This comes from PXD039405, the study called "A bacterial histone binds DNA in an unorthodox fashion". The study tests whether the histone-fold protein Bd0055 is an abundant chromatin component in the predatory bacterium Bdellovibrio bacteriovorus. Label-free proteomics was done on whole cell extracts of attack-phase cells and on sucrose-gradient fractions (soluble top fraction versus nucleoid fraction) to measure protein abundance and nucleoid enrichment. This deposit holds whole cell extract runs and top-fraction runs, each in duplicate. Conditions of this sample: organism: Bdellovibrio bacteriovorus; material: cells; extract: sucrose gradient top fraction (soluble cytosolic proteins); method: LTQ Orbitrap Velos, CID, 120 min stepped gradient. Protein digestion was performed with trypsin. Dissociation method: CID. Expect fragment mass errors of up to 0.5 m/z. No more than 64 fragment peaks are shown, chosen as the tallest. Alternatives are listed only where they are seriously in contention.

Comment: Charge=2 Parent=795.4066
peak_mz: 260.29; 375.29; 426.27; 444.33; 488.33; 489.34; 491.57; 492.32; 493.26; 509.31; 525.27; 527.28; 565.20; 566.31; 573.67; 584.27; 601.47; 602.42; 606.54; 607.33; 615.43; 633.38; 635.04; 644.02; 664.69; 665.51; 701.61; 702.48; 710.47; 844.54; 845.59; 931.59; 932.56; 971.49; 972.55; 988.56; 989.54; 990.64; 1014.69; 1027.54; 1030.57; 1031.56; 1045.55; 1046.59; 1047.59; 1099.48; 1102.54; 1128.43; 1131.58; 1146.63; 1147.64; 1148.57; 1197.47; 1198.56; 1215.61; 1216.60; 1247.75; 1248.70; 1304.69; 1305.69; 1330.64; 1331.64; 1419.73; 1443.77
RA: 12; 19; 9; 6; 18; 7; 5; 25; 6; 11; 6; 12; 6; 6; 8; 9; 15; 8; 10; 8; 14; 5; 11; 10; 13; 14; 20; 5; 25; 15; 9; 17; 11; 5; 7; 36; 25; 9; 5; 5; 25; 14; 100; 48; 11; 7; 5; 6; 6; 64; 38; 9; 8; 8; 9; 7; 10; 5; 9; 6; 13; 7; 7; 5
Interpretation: VADGTTGGSNELLDLK
Posterior probability: 99%
Also possible: none found
PTMs: none
Formula: C66H112N18O27
Calculated mass: 1588.7944 Da
Precursor mass error: +2.7 ppm
Intensity explained: 68%
Order not fixed by the main ion series: V1-A2, N10-E11
Annotated peaks: {"y10": 1045.55, "y11": 1146.63, "y10 isotope": 1046.59, "y11 isotope": 1147.64, "y9": 988.56, "y14^2": 710.47, "y14-18^2": 701.61, "y3": 375.29, "y4": 488.33, "y8": 931.59, "y5": 601.47, "y7": 844.54, "y12-18^2": 615.43, "b14": 1330.64, "y2": 260.29, "b6-18": 527.28, "y8 isotope": 932.56, "y12": 1247.75, "y13-18^2": 644.02, "y7 isotope": 845.59, "b13": 1215.61, "b7-18": 584.27, "y13": 1304.69, "b5-18": 426.27, "b13 isotope": 1216.60, "b14 isotope": 1331.64, "y14": 1419.73, "b11-17": 972.55, "y4 isotope": 489.34, "y13 isotope": 1305.69, "b5": 444.33, "y10-18": 1027.54, "y12 isotope": 1248.70, "b15": 1443.77, "b12": 1102.54}